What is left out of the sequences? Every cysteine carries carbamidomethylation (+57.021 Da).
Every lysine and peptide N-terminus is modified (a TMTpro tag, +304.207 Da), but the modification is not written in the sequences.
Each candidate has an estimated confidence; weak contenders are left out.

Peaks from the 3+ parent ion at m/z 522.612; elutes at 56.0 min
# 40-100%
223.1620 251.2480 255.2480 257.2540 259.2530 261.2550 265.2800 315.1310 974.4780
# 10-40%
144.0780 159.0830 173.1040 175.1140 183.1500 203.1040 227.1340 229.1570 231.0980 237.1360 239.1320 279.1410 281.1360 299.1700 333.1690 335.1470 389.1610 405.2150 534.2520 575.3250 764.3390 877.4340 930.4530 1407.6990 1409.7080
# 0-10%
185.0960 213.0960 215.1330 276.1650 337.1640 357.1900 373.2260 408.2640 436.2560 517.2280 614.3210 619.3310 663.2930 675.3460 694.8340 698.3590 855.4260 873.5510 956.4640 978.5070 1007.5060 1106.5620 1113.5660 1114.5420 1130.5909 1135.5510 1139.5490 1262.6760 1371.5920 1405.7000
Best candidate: MRPLTEEETR
Certainty: 0.90
Modifications: only the fixed ones
Calculated monoisotopic mass: 1564.8204 Da
Share of listed intensity explained: 14%
Bond coverage: 8 of 9
Neutral mass: 1564.814 Da
Assignments:
- 276.17: y2
- 405.22: y3
- 408.26: a1
- 436.26: b1
- 517.23: y4-NH3
- 534.25: y4
- 575.33: b2-NH3
- 663.29: y5
- 764.34: y6
- 877.43: y7
- 956.46: y8-H2O
- 974.48: y8
- 1113.57: y9-NH3
- 1130.59: y9

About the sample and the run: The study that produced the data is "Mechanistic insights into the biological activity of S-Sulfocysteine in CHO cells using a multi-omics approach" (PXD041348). Biological source: Cricetulus griseus. Recorded for this sample: run type: fraction series; strain: CHO-K1 GS; material: cells; extract: tryptic peptides, high pH reversed-phase fraction; fraction: fraction 2. The enzyme used for digestion was trypsin. MS used: timsTOF Pro.